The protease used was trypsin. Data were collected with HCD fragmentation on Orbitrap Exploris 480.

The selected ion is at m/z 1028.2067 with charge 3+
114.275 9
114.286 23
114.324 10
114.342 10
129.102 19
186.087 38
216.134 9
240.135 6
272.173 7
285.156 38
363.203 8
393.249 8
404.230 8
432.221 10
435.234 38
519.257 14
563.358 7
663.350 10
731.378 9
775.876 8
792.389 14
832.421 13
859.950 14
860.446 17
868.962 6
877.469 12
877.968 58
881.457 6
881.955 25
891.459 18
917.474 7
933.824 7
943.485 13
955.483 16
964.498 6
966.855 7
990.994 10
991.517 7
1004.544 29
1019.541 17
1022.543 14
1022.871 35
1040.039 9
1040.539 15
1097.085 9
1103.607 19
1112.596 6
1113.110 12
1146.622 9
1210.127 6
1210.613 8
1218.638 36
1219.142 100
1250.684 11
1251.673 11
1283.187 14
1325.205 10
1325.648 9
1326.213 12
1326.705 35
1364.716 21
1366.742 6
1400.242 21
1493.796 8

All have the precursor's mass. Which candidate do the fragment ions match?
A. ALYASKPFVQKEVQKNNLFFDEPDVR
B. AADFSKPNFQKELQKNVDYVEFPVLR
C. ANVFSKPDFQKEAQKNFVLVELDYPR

The peptide is ANVFSKPDFQKEAQKNFVLVELDYPR (C).

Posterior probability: 0.99
Fragment matches: y2 = 272.17 | y3 = 435.23 | y5 = 663.35 | y6 = 792.39 | y7 = 891.46 | y8 = 1004.54 | y9 = 1103.61 | y10 = 1250.68 | y11 = 1364.72 | y18^2+ = 1112.60 | y20^2+ = 1218.64 | y22^2+ = 1326.21 | b2 = 186.09 | b3 = 285.16 | b4 = 432.22 | b5 = 519.26 | b15^2+ = 859.95 | b18^2+ = 1040.04 | y20-NH3^2+ = 1210.13 | a4 = 404.23 | p-NH3^3+ = 1022.54 | internal FSK = 363.20 | b15^2+ iso1 = 860.45 | p-NH3^3+ iso1 = 1022.87 | b18^2+ iso1 = 1040.54 | y20^2+ iso1 = 1219.14 | y22^2+ iso1 = 1326.71